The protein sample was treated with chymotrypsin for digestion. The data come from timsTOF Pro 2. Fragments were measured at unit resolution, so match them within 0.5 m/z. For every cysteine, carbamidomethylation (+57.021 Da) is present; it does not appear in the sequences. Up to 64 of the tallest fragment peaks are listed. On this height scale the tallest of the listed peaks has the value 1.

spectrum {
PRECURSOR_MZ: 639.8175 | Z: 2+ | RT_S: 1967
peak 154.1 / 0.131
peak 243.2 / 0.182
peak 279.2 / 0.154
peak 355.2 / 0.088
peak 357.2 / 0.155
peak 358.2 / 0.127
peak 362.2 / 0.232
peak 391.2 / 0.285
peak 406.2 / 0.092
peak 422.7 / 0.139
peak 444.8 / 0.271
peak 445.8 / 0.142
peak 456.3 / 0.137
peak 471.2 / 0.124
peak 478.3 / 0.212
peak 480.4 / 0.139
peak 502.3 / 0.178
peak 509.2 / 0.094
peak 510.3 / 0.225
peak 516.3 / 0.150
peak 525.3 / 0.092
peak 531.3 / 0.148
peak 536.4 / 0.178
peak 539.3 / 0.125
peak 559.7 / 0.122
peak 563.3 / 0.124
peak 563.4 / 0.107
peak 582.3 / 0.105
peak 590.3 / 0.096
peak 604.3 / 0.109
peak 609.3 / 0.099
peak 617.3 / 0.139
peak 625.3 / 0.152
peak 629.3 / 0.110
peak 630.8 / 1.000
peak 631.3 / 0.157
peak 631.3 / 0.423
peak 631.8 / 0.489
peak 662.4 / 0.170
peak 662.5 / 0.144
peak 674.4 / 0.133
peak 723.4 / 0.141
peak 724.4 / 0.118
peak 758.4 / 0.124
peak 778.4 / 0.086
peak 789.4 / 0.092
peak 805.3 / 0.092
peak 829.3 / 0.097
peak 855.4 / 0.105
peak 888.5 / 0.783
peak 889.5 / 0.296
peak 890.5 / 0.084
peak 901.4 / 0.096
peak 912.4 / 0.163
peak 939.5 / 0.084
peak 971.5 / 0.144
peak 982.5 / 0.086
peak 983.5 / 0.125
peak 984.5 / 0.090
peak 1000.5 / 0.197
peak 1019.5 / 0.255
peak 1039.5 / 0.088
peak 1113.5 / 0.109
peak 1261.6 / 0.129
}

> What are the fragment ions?
279.2 y2 | 563.3 y5 | 662.4 y6 | 888.5 y8 | 444.8 y8^2+ | 1019.5 y9 | 510.3 y9^2+ | 391.2 b3 | 617.3 b5 | 1000.5 b9 | 1113.5 b10 | 243.2 b2-17 | 471.2 b4-17 | 855.4 b7-17 | 912.4 b8-17 | 982.5 b9-18 | 983.5 b9-17 | 901.4 a8 | 630.8 p-18^2+ | 889.5 y8 M+1 | 984.5 b9-17 M+1

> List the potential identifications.
QMMPEVRGALF
How sure: near certain, 99%

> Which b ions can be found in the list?
b3, b5, b9 and b10.